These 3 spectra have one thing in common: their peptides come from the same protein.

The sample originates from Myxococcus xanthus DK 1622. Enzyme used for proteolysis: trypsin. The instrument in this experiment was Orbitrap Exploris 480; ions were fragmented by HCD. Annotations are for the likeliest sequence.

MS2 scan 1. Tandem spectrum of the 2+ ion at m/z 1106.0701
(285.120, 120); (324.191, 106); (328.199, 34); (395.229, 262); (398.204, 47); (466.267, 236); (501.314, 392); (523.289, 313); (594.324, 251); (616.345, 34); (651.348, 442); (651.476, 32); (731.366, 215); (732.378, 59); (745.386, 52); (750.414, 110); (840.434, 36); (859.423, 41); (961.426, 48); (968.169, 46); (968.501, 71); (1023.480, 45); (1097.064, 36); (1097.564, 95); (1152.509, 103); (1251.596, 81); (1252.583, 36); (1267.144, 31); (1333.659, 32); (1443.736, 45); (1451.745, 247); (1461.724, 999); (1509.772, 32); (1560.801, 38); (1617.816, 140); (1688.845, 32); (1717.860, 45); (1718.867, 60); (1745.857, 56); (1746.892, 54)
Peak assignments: y4 = 501.314; y5 = 616.345; y6 = 745.386; y8 = 1023.480; y9 = 1152.509; y10 = 1251.596; y12 = 1461.724; y12^2+ = 731.366; y13 = 1560.801; y14 = 1617.816; y15 = 1688.845; y16 = 1745.857; b3 = 324.191; b4 = 395.229; b5 = 466.267; b6 = 523.289; b7 = 594.324; b8 = 651.348; b9 = 750.414; b19^2+ = 968.501; precursor-H2O^2+ = 1097.064; precursor-NH3^2+ = 1097.564
Assignment: (-17.03)-QVLAAGAGVPLVEYDEDPKTR
Reliability: 99%

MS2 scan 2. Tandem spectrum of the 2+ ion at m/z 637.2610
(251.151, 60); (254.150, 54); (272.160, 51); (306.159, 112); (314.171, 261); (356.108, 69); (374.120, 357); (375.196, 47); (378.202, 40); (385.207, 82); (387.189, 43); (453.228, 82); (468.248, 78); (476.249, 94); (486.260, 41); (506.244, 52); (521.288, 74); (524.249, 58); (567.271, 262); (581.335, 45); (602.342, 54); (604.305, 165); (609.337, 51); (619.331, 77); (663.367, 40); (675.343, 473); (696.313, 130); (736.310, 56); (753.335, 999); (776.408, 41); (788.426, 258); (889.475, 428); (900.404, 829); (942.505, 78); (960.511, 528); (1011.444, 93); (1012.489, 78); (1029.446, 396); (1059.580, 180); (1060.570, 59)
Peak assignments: y2 = 306.159; y3 = 453.228; y4 = 567.271; y5 = 696.313; y6 = 753.335; y7 = 900.404; y8 = 1029.446; b3 = 374.120; y6-NH3 = 736.310; y8-H2O = 1011.444; b3-H2O = 356.108
Assignment: DEEFGENFMR
Reliability: 99%
Probably co-isolated: DVVATLAQTAER (2+), giving b3 = 314.171; y3 = 375.196; b4 = 385.207; y4 = 476.249; b5 = 486.260; y5 = 604.305; y6 = 675.343; y7 = 788.426; y8 = 889.475; y9 = 960.511; y10 = 1059.580

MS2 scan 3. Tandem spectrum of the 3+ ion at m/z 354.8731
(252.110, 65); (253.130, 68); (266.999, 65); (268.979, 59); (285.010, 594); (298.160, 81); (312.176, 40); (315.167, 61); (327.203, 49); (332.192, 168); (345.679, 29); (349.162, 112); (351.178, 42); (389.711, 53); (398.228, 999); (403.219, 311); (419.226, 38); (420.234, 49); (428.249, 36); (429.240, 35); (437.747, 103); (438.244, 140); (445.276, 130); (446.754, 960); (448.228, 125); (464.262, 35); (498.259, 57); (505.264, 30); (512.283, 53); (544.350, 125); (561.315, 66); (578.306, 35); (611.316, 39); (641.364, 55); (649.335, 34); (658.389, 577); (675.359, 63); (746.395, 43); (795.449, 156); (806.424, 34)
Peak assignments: y3 = 332.192; y4 = 445.276; y5 = 544.350; y6 = 658.389; y7 = 795.449; y7^2+ = 398.228; y8^2+ = 446.754; y3-NH3 = 315.167; y4-NH3 = 428.249; y6-NH3 = 641.364; y7-NH3^2+ = 389.711; y8-NH3^2+ = 438.244; internal-HN = 252.110; internal-NVL = 327.203; internal-PHN = 349.162; internal-HNV = 351.178; internal-PHNV = 448.228; internal-HNVL = 464.262; internal-PHNVL = 561.315; internal-PHNVLN = 675.359
Assignment: GIPHNVLNAK
Reliability: 99%

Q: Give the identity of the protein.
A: Protein translocase subunit SecA (secA, Q1D1H8).

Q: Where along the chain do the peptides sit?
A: GIPHNVLNAK (455-464), QVLAAGAGVPLVEYDEDPKTR (676-696), DEEFGENFMR (782-791).

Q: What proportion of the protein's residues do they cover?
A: Covered residues: 41/940 (4%).